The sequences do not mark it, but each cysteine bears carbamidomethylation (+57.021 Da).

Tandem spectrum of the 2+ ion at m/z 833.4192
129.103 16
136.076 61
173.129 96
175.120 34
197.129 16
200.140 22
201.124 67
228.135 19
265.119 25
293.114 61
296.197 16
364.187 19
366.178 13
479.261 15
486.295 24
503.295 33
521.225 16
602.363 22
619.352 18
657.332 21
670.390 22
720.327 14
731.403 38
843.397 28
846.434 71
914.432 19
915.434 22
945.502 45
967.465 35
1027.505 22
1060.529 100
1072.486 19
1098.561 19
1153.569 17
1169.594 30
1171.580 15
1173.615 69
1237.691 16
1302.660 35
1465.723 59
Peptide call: TVYELDVDEVGASLR
Confidence in the match: 0.99
PTMs: none; Chemical formula: C72H116N18O27; Explained intensity: 67%; Cleavages seen: 10 of 14; Protein match: Single-stranded DNA-binding protein (ssb2, A0ABY3Z4A6); Protein positions: 97-111; Neutral mass: 1664.824 Da; Residues the ladder does not order: T1-V2, G11-L14
Assignments: 175.120 y1, 503.295 y5, 602.363 y6, 731.403 y7, 846.434 y8, 945.502 y9, 1060.529 y10, 1173.615 y11, 1302.660 y12, 1465.723 y13, 201.124 b2, 364.187 b3, 173.129 a2, 228.135 VGA internal, 265.119 YE-CO internal, 293.114 YE internal, 521.225 YELD internal, 136.076 immonium Y

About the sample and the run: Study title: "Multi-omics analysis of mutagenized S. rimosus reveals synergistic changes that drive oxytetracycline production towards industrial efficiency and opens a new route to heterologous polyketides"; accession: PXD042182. The sample under study is from Streptomyces rimosus subsp. rimosus. Experimental condition: material: cells. Protein digestion was performed with trypsin. The mass spectrometer used for acquisition was Q Exactive HF. The peak lists were processed by MaxQuant, which moves fragments of known charge to their 1+ m/z.